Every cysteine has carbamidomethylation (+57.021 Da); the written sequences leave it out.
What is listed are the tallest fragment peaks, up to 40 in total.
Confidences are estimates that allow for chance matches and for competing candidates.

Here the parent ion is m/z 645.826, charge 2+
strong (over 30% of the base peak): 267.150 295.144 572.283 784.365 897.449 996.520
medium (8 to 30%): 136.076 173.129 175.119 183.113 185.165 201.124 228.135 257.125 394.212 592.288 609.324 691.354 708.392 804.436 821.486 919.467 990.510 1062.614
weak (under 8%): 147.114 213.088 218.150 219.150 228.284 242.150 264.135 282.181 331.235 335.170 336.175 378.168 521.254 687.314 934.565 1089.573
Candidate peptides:
1. FFVLPDYAYR (prob. 90%)
Modifications: none | Monoisotopic mass: 1289.6445 Da | Intensity explained: 62% | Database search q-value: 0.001 | Residues the ladder does not order: Y7-Y9
Fragment annotation: 175.12 = y1 +R, 572.28 = y4 +YAY, 687.31 = y5 +D, 784.37 = y6 +P, 897.45 = y7 +L, 996.52 = y8 +V, 295.14 = b2 +FF, 394.21 = b3 +V, 267.15 = a2, 213.09 = internal-PD, 136.08 = Imm-Y
Likely co-fragmented peptide: VTVADLVAMGTGR, 2+, precursor 645.35. Ions: 201.12 = b2, 521.25 = y5, 592.29 = y6, 691.35 = y7, 804.44 = y8, 919.47 = y9, 990.51 = y10, 1089.57 = y11

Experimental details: The sample originates from Bombyx mori. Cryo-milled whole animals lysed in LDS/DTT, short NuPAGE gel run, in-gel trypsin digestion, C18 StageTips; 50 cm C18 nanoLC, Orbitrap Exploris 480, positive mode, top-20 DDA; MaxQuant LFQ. Experimental condition: material: whole animal; time: egg, freshly laid (white); stage: egg. Proteins were proteolysed with trypsin. Instrument used: Orbitrap Exploris 480. Fragmentation used: HCD.